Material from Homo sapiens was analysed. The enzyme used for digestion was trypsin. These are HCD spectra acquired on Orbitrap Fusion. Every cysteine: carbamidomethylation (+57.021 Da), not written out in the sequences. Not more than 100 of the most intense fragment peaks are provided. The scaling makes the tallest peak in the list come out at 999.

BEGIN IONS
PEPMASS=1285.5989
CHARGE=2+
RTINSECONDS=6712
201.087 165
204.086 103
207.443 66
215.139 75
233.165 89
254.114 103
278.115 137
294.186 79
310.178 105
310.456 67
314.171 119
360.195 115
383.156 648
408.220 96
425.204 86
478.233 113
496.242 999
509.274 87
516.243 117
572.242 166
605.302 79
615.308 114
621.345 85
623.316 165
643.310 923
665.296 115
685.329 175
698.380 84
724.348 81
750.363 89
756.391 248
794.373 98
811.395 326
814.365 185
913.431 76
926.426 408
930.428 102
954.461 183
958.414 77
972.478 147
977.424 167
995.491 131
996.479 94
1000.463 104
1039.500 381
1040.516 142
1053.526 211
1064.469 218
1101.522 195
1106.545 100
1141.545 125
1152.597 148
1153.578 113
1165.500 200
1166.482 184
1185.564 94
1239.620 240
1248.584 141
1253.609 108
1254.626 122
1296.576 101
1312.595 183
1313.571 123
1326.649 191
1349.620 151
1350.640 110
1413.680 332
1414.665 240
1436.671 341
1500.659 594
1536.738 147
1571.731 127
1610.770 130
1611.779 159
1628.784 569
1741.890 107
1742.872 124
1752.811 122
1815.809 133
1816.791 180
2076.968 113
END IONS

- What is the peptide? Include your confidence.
  GAYNYMEIGGTSSSLLDSTNTNFK
Chance of being right: 0.99

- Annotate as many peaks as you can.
  294.186  y2
408.220  y3
509.274  y4
605.302  y5-18
623.316  y5
724.348  y6
794.373  y7-17
811.395  y7
926.426  y8
1039.500  y9
1152.597  y10
1239.620  y11
1248.584  y23-17(2+)
1313.571  b13-18
1326.649  y12
1413.680  y13
1571.731  y15
1610.770  y16-18
1611.779  y16-17
1628.784  y16
1741.890  y17